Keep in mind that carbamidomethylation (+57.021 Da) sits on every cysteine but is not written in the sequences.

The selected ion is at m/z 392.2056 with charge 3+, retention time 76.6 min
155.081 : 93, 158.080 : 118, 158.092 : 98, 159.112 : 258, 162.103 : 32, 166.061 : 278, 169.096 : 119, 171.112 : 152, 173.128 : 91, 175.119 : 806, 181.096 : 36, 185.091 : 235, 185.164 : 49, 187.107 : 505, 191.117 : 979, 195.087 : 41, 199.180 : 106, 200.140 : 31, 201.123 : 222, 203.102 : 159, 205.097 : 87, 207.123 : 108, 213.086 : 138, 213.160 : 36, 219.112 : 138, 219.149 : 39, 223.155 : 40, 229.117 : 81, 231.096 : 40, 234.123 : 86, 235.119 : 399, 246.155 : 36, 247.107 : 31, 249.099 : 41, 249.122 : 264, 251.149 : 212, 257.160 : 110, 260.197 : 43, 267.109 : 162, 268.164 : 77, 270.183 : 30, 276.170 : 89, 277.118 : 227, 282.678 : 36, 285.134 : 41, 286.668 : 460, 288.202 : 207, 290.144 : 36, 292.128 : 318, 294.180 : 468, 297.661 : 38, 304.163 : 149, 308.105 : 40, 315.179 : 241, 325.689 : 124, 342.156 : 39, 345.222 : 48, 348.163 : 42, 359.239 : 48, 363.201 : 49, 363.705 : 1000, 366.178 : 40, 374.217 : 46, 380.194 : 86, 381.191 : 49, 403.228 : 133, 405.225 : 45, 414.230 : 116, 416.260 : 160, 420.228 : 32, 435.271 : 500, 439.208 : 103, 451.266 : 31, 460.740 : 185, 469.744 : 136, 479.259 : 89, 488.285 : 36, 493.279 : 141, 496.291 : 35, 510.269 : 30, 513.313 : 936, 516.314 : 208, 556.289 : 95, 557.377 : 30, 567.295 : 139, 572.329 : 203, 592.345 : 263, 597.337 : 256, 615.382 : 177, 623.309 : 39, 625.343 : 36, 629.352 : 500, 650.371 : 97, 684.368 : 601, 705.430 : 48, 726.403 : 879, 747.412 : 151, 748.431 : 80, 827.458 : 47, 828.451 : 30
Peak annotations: 175.119 y1, 288.202 y2, 435.271 y3, 572.329 y4, 286.668 y4++, 629.352 y5, 315.179 y5++, 726.403 y6, 363.705 y6++, 827.458 y7, 414.230 y7++, 219.112 b2, 158.092 y1-NH3, 405.225 y7-H2O++, 469.744 y8-H2O++, 191.117 a2, 342.156 int(GHF), 439.208 int(PGHF)
Ranking:
1. AFETPGHFLR 0.99
PTMs: none
Monoisotopic mass: 1173.5931 Da
Precursor error: +1.6 ppm
Bond coverage: 8 of 9
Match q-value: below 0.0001
Protein match: DNA-binding protein, putative (SPO1090, Q5LUG4)
Precursor neutral mass: 1173.595 Da
Apparently also in the isolation window: LLHEVILPHPAVAR (4+, m/z 391.99): 246.155 y2, 345.222 y3, 416.260 y4, 493.279 b4, 513.313 y5, 592.345 b5, 650.371 y6, 705.430 b6

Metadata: Species in the dataset: Alteromonas macleodii and Ruegeria pomeroyi DSS-3. Proteolytic enzyme: trypsin. The mass spectrometer was Orbitrap Fusion.